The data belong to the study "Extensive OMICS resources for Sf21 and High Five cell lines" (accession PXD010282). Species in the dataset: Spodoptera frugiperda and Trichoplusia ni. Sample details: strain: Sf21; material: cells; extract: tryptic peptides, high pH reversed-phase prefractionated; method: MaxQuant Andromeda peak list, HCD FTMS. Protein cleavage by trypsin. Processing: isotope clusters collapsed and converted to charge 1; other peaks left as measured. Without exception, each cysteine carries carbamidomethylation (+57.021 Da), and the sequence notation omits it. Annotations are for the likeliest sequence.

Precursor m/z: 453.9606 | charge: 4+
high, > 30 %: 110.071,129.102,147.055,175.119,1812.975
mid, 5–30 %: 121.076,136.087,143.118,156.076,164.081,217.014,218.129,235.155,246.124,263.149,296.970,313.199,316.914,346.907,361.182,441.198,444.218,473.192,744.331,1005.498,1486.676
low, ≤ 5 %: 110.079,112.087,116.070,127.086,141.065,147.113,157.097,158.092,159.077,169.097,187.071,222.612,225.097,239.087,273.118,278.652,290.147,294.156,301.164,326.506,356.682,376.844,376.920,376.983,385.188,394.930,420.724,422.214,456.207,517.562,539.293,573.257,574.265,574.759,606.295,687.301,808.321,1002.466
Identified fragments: 175.119 y1+, 290.147 y2+, 361.182 y3+, 808.321 y7+, 473.192 y8++, 517.562 y14+++, 164.081 b1+, 263.149 b2+, 356.682 b6++, 385.188 b7++, 1005.498 b9+, 158.092 y1-NH3+, 273.118 y2-NH3+, 444.218 y4-CH4SO+, 573.257 y5-CH4SO+, 687.301 y6-CH4SO+, 441.198 y8-CH4SO++, 1486.676 y14-CH4SO+, 136.087 a1+, 235.155 a2+, 294.156 internal GVH, 422.214 internal HQGV, 606.295 internal PSHQGV, 110.071 immonium H, 112.087 immonium R-NH3
Candidate: [Delta:H(2)C(2)]-HVPSHQGVHGNEM[Oxidation]ADR 85%; or other 15%
Monoisotopic mass: 1811.8122 Da; Error: +0.6 ppm; Matched intensity: 46%; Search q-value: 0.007; Residues the ladder does not order: P3-Q6, G10-M13